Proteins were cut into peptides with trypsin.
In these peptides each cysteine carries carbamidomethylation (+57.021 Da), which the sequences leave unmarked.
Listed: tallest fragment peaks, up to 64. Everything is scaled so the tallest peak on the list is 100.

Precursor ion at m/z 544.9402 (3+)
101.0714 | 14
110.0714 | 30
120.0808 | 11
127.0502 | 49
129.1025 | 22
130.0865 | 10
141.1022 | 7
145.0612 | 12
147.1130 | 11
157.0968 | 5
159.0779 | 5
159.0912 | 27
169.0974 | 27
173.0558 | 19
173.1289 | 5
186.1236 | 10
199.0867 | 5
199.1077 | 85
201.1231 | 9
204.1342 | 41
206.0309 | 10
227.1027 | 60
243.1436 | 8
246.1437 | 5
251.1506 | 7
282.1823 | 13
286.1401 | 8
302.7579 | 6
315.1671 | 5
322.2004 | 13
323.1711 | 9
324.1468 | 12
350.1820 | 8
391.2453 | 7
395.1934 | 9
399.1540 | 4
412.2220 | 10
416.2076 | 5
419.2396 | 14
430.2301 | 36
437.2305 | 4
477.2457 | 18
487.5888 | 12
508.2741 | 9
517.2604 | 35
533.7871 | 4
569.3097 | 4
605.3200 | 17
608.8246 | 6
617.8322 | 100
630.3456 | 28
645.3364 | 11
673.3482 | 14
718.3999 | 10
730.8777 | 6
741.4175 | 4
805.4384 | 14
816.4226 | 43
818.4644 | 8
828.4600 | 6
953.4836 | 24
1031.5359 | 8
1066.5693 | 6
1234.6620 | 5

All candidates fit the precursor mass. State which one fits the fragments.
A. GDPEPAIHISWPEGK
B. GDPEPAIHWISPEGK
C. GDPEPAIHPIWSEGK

B: GDPEPAIHWISPEGK. Per candidate, the matched b and y ions number 14 for A, 16 for B and 13 for C.

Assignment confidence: 99%
Explained peaks:
110.0714 → H immonium
129.1025 → y1-H2O
130.0865 → y1-NH3
141.1022 → internal PA-CO
145.0612 → a2
147.1130 → y1
159.0912 → W immonium
169.0974 → internal PA
173.0558 → b2
173.1289 → internal IS-CO
186.1236 → y2-H2O
199.1077 → internal PE-CO
201.1231 → internal IS
204.1342 → y2
227.1027 → internal PE
251.1506 → internal IH
282.1823 → internal PAI
315.1671 → y3-H2O
324.1468 → internal HW
395.1934 → internal PEPA
399.1540 → b4
412.2220 → y4-H2O
419.2396 → internal PAIH
430.2301 → y4
437.2305 → internal IHW
477.2457 → y8^2+
487.5888 → y13^3+
508.2741 → internal PEPAI
517.2604 → y5
533.7871 → y9^2+
569.3097 → y10^2+
605.3200 → internal PAIHW
608.8246 → y11-H2O^2+
617.8322 → y11^2+
630.3456 → y6
645.3364 → internal PEPAIH
673.3482 → y12-H2O^2+
718.3999 → internal PAIHWI
730.8777 → y13^2+
816.4226 → y7
953.4836 → y8
1066.5693 → y9
1234.6620 → y11